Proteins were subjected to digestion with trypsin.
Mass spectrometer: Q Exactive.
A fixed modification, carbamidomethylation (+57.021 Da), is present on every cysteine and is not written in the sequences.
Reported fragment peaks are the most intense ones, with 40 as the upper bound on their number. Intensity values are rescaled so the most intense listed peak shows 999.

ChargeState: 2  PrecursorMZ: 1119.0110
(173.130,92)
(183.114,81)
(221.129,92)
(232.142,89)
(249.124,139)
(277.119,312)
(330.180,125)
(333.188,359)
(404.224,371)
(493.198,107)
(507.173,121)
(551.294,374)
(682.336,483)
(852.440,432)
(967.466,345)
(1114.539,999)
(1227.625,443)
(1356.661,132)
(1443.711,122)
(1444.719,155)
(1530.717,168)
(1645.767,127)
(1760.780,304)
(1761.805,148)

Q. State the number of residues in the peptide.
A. Number of residues: 20.

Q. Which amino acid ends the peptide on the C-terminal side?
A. It is arginine (R).

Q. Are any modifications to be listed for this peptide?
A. Modifications to report: none.

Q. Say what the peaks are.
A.
173.13  a2
183.11  b2-H2O
221.13  int TF-CO
232.14  y2
249.12  int TF
277.12  int FE
330.18  b3-H2O
333.19  y3
404.22  y4
507.17  int FEDD
551.29  y5
682.34  y6
852.44  y8
967.47  y9
1114.54  y10
1227.63  y11
1356.66  y12
1443.71  y13
1444.72  y13+i
1530.72  y14
1645.77  y15
1760.78  y16

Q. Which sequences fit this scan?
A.
#1 VTFEDDSSEIFDAVMFATGR [secure]

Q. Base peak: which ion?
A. The identity of the m/z 1114.539 peak is y10: the last 10 residues (FDAVMFATGR), charge 1+.